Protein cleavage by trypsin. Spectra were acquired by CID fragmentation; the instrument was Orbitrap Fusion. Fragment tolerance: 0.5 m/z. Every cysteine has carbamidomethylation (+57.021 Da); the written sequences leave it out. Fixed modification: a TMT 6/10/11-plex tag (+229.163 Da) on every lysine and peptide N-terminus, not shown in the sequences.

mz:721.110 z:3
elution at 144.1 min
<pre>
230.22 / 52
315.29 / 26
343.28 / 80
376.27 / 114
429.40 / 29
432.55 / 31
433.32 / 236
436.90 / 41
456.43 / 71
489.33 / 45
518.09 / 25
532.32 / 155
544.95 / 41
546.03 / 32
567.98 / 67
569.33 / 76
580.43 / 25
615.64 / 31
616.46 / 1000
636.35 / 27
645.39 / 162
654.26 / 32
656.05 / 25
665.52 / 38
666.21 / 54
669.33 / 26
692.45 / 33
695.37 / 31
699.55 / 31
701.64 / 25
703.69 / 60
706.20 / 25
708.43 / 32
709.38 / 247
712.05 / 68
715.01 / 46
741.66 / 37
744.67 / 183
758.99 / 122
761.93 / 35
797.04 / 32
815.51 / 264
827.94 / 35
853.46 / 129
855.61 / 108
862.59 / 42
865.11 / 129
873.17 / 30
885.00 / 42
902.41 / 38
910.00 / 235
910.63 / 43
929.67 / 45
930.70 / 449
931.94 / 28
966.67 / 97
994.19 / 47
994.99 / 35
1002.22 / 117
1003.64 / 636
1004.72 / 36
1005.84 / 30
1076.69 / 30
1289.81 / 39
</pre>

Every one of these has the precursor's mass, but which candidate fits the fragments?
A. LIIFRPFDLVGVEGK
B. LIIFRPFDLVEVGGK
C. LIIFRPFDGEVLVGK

C
b and y ions that find a matching peak: 14 for A, 14 for B and 20 for C.

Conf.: very high, 99%
Peak identities: 315.29 is a1, 343.28 is b1, 376.27 is y1, 433.32 is y2, 456.43 is b2, 532.32 is y3, 616.46 is b8^2, 645.39 is y4 or y10^2, 709.38 is b10^2, 744.67 is y5, 758.99 is b11^2, 797.04 is y12^2, 815.51 is b12^2, 853.46 is y13^2, 855.61 is b5-NH3 or y6-H2O, 865.11 is b13^2, 910.00 is y14^2, 930.70 is y7, 1289.81 is y10